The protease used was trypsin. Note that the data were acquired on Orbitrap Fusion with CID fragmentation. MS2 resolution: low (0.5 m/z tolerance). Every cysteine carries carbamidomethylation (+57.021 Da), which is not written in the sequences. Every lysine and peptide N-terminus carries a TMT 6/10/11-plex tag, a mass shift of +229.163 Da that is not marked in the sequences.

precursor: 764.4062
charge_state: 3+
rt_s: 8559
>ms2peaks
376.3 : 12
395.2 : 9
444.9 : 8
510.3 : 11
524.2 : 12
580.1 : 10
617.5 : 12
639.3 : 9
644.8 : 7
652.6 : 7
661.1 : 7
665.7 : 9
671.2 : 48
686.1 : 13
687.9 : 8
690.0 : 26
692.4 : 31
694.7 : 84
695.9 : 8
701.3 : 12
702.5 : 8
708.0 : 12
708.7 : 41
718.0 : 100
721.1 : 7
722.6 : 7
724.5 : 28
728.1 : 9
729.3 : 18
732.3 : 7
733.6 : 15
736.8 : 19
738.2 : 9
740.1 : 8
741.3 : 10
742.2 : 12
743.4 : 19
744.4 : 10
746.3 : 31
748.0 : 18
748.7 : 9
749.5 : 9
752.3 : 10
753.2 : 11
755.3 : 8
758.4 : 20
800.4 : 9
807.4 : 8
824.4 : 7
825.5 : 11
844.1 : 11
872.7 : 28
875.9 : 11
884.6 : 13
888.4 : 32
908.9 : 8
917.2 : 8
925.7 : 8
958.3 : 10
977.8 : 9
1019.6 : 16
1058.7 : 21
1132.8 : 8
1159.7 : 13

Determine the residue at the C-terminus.
That is arginine (R).

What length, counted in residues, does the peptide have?
16 residues long.

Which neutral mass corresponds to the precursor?
It is 2290.197 Da, since (m/z − 1.00728) × 3 gives that value.

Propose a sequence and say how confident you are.
1) SLYVPVMITWNPHWYR - near certain, 99%

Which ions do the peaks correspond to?
y3 524.2; y5 758.4; y7 1058.7; y8 1159.7; y11(2+) 752.3; y12(2+) 800.4; b4 692.4; b6 888.4; b6(2+) 444.9; b7 1019.6; b8 1132.8; b9(2+) 617.5; b13(2+) 884.6; b14(2+) 977.8

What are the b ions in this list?
b4, b6, b7, b8, b9, b13 and b14.

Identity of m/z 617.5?
At m/z 617.5: b9(2+), corresponding to the first 9 residues (SLYVPVMIT), charge 2+.

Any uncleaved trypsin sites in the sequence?
None were missed.